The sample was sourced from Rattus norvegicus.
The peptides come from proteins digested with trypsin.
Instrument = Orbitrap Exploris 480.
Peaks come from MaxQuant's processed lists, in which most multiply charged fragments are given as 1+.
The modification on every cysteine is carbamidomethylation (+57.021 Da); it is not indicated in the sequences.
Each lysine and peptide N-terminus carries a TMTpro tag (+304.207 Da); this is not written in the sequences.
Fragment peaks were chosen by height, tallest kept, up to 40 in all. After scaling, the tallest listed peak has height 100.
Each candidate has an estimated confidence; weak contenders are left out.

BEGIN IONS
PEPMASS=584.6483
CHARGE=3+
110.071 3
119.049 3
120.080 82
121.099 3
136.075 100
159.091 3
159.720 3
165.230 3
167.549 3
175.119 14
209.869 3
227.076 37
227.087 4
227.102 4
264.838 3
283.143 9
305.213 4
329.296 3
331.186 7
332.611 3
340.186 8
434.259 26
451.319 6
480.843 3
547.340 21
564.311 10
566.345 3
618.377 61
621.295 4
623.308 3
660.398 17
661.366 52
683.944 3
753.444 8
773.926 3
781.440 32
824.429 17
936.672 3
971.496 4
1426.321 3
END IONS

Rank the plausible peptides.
{"ELAYFYPELFR": "99%"}

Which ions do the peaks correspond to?
120.080 is Imm-F, 136.075 is Imm-Y, 175.119 is y1, 227.102 is internal PE, 305.213 is whole tag, 331.186 is y5(2+), 340.186 is internal PEL, 434.259 is b1, 547.340 is b2, 564.311 is y4, 618.377 is b3, 661.366 is y5, 753.444 is a4, 781.440 is b4, 824.429 is y6, 971.496 is y7